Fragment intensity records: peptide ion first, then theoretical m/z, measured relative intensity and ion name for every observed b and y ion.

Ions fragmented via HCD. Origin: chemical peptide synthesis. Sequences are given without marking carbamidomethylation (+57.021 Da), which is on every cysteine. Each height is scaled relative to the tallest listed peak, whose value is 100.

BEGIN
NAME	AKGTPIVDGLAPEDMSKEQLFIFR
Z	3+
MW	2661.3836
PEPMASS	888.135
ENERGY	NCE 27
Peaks
175.119 ... 5 = y_1
200.139 ... 17 = b_2
257.161 ... 3 = b_3
322.187 ... 6 = y_2
358.208 ... 31 = b_4
435.271 ... 5 = y_3
540.814 ... 4 = y_8 2+
568.345 ... 5 = b_6
582.340 ... 9 = y_4
584.330 ... 5 = y_9 2+
625.343 ... 1 = b_13 2+
649.850 ... 10 = y_10 2+
667.414 ... 7 = b_7
695.424 ... 6 = y_5
707.363 ... 9 = y_11 2+
771.885 ... 2 = y_12 2+
782.441 ... 7 = b_8
820.411 ... 34 = y_13 2+
823.482 ... 10 = y_6
839.462 ... 3 = b_9
855.930 ... 15 = y_14 2+
855.940 ... 15 = b_17 2+
912.472 ... 1 = y_15 2+
920.461 ... 4 = b_18 2+
940.982 ... 21 = y_16 2+
952.525 ... 23 = y_7
952.546 ... 23 = b_10
998.496 ... 20 = y_17 2+
1023.583 ... 15 = b_11
1041.033 ... 2 = b_20 2+
1048.030 ... 17 = y_18 2+
1080.620 ... 6 = y_8
1104.572 ... 6 = y_19 2+
1114.567 ... 1 = b_21 2+
1153.099 ... 100 = y_20 2+
1167.652 ... 6 = y_9
1203.622 ... 5 = y_21 2+
1232.133 ... 31 = y_22 2+
1244.643 ... 1 = b_23 2+
1249.679 ... 3 = b_13
1298.693 ... 4 = y_10
1364.706 ... 4 = b_14
1413.719 ... 3 = y_11
1495.746 ... 1 = b_15
1639.815 ... 21 = y_13
1710.852 ... 4 = y_14
1710.873 ... 4 = b_17
END

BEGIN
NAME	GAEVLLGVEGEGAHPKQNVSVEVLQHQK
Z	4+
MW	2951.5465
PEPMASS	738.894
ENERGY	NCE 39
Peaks
129.066 ... 68 = b_2
147.113 ... 14 = y_1
258.108 ... 100 = b_3
275.171 ... 11 = y_2
357.177 ... 57 = b_4
412.230 ... 58 = y_3
470.256 ... 19 = y_12 3+
470.261 ... 19 = b_5
540.289 ... 18 = y_4
629.330 ... 5 = b_19 3+
653.373 ... 21 = y_5
752.441 ... 14 = y_6
767.401 ... 6 = b_23 3+
768.928 ... 4 = y_13 2+
817.455 ... 5 = y_14 2+
881.484 ... 22 = y_7
980.552 ... 8 = y_8
1043.045 ... 6 = y_19 2+
1067.584 ... 23 = y_9
1107.567 ... 7 = y_20 2+
1185.612 ... 8 = y_22 2+
1633.902 ... 10 = y_14
END

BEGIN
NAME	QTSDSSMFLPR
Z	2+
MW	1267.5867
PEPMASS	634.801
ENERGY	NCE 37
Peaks
175.119 ... 49 = y_1
230.114 ... 7 = b_2
272.172 ... 79 = y_2
385.256 ... 38 = y_3
532.324 ... 49 = y_4
663.365 ... 46 = y_5
750.397 ... 51 = y_6
837.429 ... 100 = y_7
952.456 ... 38 = y_8
1039.488 ... 91 = y_9
1140.535 ... 10 = y_10
END

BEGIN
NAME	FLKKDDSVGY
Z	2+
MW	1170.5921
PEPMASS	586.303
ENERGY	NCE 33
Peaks
182.081 ... 85 = y_1
239.103 ... 100 = y_2
261.160 ... 19 = b_2
338.171 ... 4 = y_3
374.205 ... 3 = b_6 2+
389.255 ... 3 = b_3
417.721 ... 8 = b_7 2+
456.227 ... 9 = y_8 2+
467.256 ... 8 = b_8 2+
495.766 ... 6 = b_9 2+
512.769 ... 12 = y_9 2+
517.350 ... 3 = b_4
632.377 ... 6 = b_5
747.404 ... 11 = b_6
783.352 ... 18 = y_7
834.436 ... 17 = b_7
911.447 ... 46 = y_8
933.504 ... 31 = b_8
990.525 ... 13 = b_9
1024.531 ... 7 = y_9
END

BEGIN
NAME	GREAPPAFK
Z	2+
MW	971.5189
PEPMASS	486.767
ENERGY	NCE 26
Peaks
147.113 ... 44 = y_1
214.130 ... 4 = b_2
256.135 ... 14 = b_5 2+
294.181 ... 46 = y_2
304.661 ... 15 = b_6 2+
340.180 ... 13 = b_7 2+
343.172 ... 4 = b_3
365.218 ... 2 = y_3
413.714 ... 7 = b_8 2+
414.210 ... 15 = b_4
462.271 ... 6 = y_4
511.262 ... 8 = b_5
559.324 ... 12 = y_5
608.315 ... 1 = b_6
630.361 ... 5 = y_6
679.352 ... 100 = b_7
759.404 ... 6 = y_7
826.421 ... 62 = b_8
END

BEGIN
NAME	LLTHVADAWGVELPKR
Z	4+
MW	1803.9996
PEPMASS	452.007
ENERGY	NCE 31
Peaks
175.119 ... 27 = y_1
227.175 ... 17 = b_2
257.179 ... 11 = y_4 2+
321.700 ... 12 = y_5 2+
371.235 ... 15 = y_6 2+
399.745 ... 47 = y_7 2+
400.267 ... 72 = y_3
465.282 ... 9 = b_4
492.785 ... 21 = y_8 2+
493.269 ... 34 = y_13 3+
513.351 ... 46 = y_4
526.951 ... 28 = y_14 3+
528.303 ... 14 = y_9 2+
564.350 ... 8 = b_5
564.646 ... 20 = y_15 3+
585.817 ... 12 = y_10 2+
621.336 ... 22 = y_11 2+
642.393 ... 100 = y_5
670.870 ... 26 = y_12 2+
739.399 ... 7 = y_13 2+
741.462 ... 15 = y_6
750.414 ... 16 = b_7
798.483 ... 56 = y_7
821.452 ... 7 = b_8
984.562 ... 9 = y_8
1064.552 ... 5 = b_10
END

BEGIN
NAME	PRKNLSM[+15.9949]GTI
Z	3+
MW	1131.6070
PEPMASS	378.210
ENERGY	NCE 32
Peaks
132.102 ... 100 = y_1
191.632 ... 5 = b_3 2+
233.150 ... 9 = y_2
248.653 ... 18 = b_4 2+
254.161 ... 42 = b_2
290.171 ... 3 = y_3
305.195 ... 15 = b_5 2+
348.711 ... 29 = b_6 2+
382.256 ... 15 = b_3
422.229 ... 12 = b_7 2+
450.740 ... 13 = b_8 2+
496.299 ... 30 = b_4
501.263 ... 7 = b_9 2+
609.383 ... 15 = b_5
696.415 ... 18 = b_6
END

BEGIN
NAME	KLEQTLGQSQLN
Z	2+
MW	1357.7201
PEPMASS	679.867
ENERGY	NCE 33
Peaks
133.061 ... 36 = y_1
242.186 ... 23 = b_2
246.145 ... 42 = y_2
357.213 ... 8 = b_6 2+
371.229 ... 34 = b_3
374.203 ... 6 = y_3
385.724 ... 14 = b_7 2+
449.753 ... 17 = b_8 2+
461.235 ... 5 = y_4
493.269 ... 35 = b_9 2+
499.287 ... 22 = b_4
557.299 ... 8 = b_10 2+
600.335 ... 40 = b_5
613.841 ... 15 = b_11 2+
646.315 ... 3 = y_6
713.419 ... 100 = b_6
759.400 ... 4 = y_7
770.441 ... 36 = b_7
898.499 ... 63 = b_8
985.531 ... 26 = b_9
1113.590 ... 44 = b_10
1226.674 ... 3 = b_11
1230.632 ... 2 = y_11
END

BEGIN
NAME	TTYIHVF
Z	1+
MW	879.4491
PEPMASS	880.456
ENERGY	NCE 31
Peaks
203.103 ... 1 = b_2
265.155 ... 2 = y_2
366.166 ... 12 = b_3
402.214 ... 60 = y_3
479.250 ... 8 = b_4
515.298 ... 8 = y_4
616.309 ... 76 = b_5
678.361 ... 6 = y_5
715.377 ... 100 = b_6
779.409 ... 1 = y_6
END

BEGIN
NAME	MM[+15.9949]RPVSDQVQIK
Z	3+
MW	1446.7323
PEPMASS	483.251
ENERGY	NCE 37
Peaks
147.113 ... 100 = y_1
218.096 ... 14 = b_3 2+
244.166 ... 12 = y_4 2+
260.197 ... 72 = y_2
316.156 ... 14 = b_5 2+
388.255 ... 33 = y_3
417.186 ... 16 = b_7 2+
435.184 ... 34 = b_3
481.215 ... 19 = b_8 2+
487.324 ... 43 = y_4
585.336 ... 15 = y_10 2+
615.382 ... 23 = y_5
631.305 ... 21 = b_5
658.853 ... 20 = y_11 2+
730.409 ... 20 = y_6
817.441 ... 27 = y_7
833.364 ... 28 = b_7
961.423 ... 17 = b_8
1013.563 ... 10 = y_9
END

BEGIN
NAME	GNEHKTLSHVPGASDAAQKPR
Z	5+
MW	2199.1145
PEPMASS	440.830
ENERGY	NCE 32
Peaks
172.072 ... 14 = b_2
175.119 ... 10 = y_1
272.172 ... 47 = y_2
300.185 ... 14 = y_5 2+
335.502 ... 9 = b_9 3+
335.703 ... 23 = y_6 2+
366.528 ... 76 = y_11 3+
393.217 ... 7 = y_7 2+
400.267 ... 36 = y_3
436.733 ... 33 = y_8 2+
438.173 ... 7 = b_4
472.251 ... 16 = y_9 2+
474.248 ... 6 = y_14 3+
500.762 ... 61 = y_10 2+
502.749 ... 94 = b_9 2+
528.325 ... 39 = y_4
549.289 ... 100 = y_11 2+
552.283 ... 16 = b_10 2+
566.268 ... 13 = b_5
599.362 ... 26 = y_5
670.399 ... 37 = y_6
765.868 ... 9 = b_15 2+
785.426 ... 13 = y_7
872.458 ... 22 = y_8
943.496 ... 10 = y_9
1000.517 ... 29 = y_10
END

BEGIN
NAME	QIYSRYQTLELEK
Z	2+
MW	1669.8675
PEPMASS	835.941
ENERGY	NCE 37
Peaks
147.113 ... 90 = y_1
242.150 ... 22 = b_2
276.155 ... 57 = y_2
389.239 ... 23 = y_3
518.282 ... 31 = y_4
1040.516 ... 26 = b_8
1282.643 ... 100 = b_10
1429.732 ... 31 = y_11
END

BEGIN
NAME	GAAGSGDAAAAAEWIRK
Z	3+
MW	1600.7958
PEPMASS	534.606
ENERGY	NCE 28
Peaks
129.066 ... 28 = b_2
147.113 ... 3 = y_1
200.103 ... 10 = b_3
257.124 ... 4 = b_4
303.214 ... 3 = y_2
344.156 ... 2 = b_5
401.732 ... 1 = y_6 2+
416.298 ... 3 = y_3
437.251 ... 1 = y_7 2+
472.769 ... 3 = y_8 2+
508.288 ... 6 = y_9 2+
543.806 ... 14 = y_10 2+
601.320 ... 9 = y_11 2+
602.377 ... 8 = y_4
629.831 ... 39 = y_12 2+
673.347 ... 42 = y_13 2+
701.857 ... 100 = y_14 2+
731.420 ... 7 = y_5
737.376 ... 70 = y_15 2+
802.457 ... 13 = y_6
873.494 ... 16 = y_7
944.531 ... 17 = y_8
1015.568 ... 9 = y_9
1086.605 ... 3 = y_10
1201.632 ... 1 = y_11
1258.654 ... 1 = y_12
END

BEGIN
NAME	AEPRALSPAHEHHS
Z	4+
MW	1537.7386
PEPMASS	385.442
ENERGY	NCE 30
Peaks
106.050 ... 5 = y_1
201.087 ... 37 = b_2
243.109 ... 37 = y_2
323.638 ... 29 = y_5 2+
359.157 ... 2 = y_6 2+
380.168 ... 19 = y_3
407.683 ... 16 = y_7 2+
414.543 ... 1 = y_11 3+
446.894 ... 100 = y_12 3+
451.199 ... 5 = y_8 2+
489.908 ... 5 = y_13 3+
509.210 ... 17 = y_4
646.269 ... 23 = y_5
717.306 ... 9 = y_6
725.394 ... 1 = b_7
814.359 ... 4 = y_7
822.447 ... 3 = b_8
901.391 ... 1 = y_8
END